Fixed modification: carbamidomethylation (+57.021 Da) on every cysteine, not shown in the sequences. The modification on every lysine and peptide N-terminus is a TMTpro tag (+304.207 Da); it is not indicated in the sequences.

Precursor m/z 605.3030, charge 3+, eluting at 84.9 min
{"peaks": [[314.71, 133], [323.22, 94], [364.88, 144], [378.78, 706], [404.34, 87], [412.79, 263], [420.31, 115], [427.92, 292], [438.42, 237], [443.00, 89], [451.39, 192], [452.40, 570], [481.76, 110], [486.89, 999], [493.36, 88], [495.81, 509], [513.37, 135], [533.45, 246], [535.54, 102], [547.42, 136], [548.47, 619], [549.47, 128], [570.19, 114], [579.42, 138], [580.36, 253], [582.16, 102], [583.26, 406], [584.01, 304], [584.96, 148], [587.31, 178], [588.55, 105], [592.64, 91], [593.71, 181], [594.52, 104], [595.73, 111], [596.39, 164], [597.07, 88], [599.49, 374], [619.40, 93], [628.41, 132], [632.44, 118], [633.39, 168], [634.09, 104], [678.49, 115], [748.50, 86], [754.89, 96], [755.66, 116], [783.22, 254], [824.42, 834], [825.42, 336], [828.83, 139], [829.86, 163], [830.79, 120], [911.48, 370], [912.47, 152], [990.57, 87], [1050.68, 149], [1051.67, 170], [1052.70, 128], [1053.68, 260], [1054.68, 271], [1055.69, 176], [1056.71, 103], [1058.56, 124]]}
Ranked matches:
1) AHDQFSPFSSSSGR (prob. 99%)
Elemental formula: C72[13C]7H117N21[15N]2O26
Explained intensity: 38%
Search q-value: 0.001
From protein: Methylcrotonoyl-CoA carboxylase subunit alpha, mitochondrial (MCCC1, Q96RQ3)
Order taken from the database: A1-H2, P7-F8, S12-R14
Ion assignments: 314.71 b3++, 378.78 b4++, 412.79 y8++, 452.40 b5++, 493.36 y5, 495.81 b6++, 513.37 b2, 580.36 y6, 599.49 precursor-H2O+++, 628.41 b3, 748.50 b11++, 824.42 y8, 825.42 y8 iso1, 911.48 y9, 912.47 y9 iso1, 990.57 b6, 1058.56 y10

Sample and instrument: The sample was prepared from Homo sapiens. Sample details: strain: HEK293A; material: cells; extract: streptavidin pulldown of biotinylated proteins; multiplexed conditions: Galphaq(Q209L)-TurboID, Galphaq(wild type)-TurboID, TurboID-CaaX control. Protease for the digest: trypsin. The fragmentation method was CID, and the measurements were made on Orbitrap Fusion. Fragment tolerance: 0.5 m/z.